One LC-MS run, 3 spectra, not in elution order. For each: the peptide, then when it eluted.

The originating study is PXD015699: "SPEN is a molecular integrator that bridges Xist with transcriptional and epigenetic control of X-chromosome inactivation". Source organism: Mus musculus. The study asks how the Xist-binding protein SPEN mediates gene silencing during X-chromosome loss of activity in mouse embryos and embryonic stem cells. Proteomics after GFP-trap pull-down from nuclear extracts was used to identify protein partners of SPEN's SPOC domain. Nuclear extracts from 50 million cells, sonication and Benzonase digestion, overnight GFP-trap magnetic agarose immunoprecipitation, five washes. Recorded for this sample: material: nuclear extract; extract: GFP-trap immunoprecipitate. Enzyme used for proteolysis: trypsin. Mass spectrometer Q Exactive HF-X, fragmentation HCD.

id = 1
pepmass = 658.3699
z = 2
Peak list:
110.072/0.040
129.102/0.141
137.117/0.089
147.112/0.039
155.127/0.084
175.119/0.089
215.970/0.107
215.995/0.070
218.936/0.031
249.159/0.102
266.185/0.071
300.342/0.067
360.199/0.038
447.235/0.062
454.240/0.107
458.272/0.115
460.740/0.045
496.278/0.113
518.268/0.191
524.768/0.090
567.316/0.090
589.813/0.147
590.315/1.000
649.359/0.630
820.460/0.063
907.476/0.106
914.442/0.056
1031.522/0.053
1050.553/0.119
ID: VR(+10)TEER(+10)EQIK(+8) [near certain, 99%]
Peak assignments:
ion	m/z
y1 +K(+8)	155.127
y6	820.460
y8 +TE	1050.553
b2 +VR(+10)	266.185
b4 +TE	496.278
b7++ +ER(+10)E	460.740
b8++ +Q	524.768
y1-H2O	137.117
b2-NH3	249.159
parent-H2O++	649.359
RT: 18.2 min

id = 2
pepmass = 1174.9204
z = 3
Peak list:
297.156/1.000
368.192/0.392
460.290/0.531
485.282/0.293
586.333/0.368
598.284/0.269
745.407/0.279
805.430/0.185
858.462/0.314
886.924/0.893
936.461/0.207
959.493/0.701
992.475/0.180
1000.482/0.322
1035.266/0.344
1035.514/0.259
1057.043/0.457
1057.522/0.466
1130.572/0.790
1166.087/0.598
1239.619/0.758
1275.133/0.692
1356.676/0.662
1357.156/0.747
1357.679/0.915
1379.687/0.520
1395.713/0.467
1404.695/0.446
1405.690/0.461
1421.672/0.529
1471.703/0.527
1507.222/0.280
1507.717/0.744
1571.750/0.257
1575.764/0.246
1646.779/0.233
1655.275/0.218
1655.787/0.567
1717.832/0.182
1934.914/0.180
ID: VLPAQ(deam)ATEYAFAFIQVPQDEDARTDAVDSVVR [very likely, 85%]
Peak assignments:
ion	m/z
y4	460.290
y7 +AVD	745.407
y16++	886.924
y17++ +V	936.461
y18++ +Q	1000.482
y19++ +I	1057.043
y20++ +F	1130.572
y21++ +A	1166.087
y22++ +F	1239.619
y23++ +A	1275.133
y24++ +Y	1356.676
y26++ +TE	1471.703
y27++ +A	1507.222
y28++ +Q(deam)	1571.750
y30++ +PA	1655.787
b29++	1575.764
y30-H2O++	1646.779
y27++ isotope	1507.717
RT: 92.4 min

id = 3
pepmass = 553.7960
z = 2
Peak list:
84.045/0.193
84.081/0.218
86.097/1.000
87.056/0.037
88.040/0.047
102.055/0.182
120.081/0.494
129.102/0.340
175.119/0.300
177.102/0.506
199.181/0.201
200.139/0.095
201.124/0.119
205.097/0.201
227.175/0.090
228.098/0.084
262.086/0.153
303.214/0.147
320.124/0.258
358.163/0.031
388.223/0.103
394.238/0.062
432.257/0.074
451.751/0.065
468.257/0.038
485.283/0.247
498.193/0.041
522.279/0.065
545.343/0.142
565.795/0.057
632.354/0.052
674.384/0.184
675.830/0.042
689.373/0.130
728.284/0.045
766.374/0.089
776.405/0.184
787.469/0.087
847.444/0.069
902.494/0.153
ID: GFDLEIEKR [near certain, 99%]
Peak assignments:
ion	m/z
y1 +R	175.119
y2 +K	303.214
y3 +E	432.257
y4 +I	545.343
y5 +E	674.384
y6 +L	787.469
y6++	394.238
y7 +D	902.494
y7++	451.751
b2 +GF	205.097
b3 +D	320.124
a2	177.102
internal-DLE	358.163
E-H2O immonium	84.045
K-NH3 immonium	84.081
L/I immonium	86.097
D immonium	88.040
E immonium	102.055
F immonium	120.081
RT: 49.2 min